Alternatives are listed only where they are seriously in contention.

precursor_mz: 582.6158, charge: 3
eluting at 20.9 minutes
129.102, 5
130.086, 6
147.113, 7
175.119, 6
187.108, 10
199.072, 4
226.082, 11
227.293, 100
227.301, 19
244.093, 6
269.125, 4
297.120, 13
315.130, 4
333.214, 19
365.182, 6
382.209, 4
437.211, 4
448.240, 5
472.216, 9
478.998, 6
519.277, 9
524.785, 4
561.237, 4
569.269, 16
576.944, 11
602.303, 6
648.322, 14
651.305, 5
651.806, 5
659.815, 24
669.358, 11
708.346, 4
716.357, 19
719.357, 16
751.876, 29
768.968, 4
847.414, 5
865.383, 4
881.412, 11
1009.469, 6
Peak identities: y1-H2O at 129.10; y1-NH3 at 130.09; y1 at 147.11; b2-H2O at 226.08; b2 at 244.09; b3-H2O at 297.12; b3 at 315.13; y2 at 333.21; y3 at 448.24; int. DRAE at 472.22; y4 at 519.28; precursor-NH3 3+ at 576.94; y10 2+ at 602.30; y5 at 648.32; y11-NH3 2+ at 651.31; y11-NH3 2+ isotope at 651.81; y11 2+ at 659.82; y12 2+ at 716.36; y6 at 719.36; y13 2+ at 751.88; y7 at 847.41; b8-H2O at 881.41; b9-H2O at 1009.47
Suggested sequence: ENAIDRAEQAEADK[+58.0055]K
Probability correct: 0.35
Alternative assignments: ENALDRAEQAEADK[+58.0055]K (confidence 0.35)
The I/L forms fit the peaks equally well.
Precursor neutral mass: 1744.826 Da

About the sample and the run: The sample originates from Homo sapiens. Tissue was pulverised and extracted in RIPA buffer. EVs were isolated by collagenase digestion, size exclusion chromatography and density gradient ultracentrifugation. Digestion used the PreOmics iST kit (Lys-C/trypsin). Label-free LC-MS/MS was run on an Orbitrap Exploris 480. The protease used was trypsin. Recorded with HCD fragmentation (instrument: Orbitrap Exploris 480).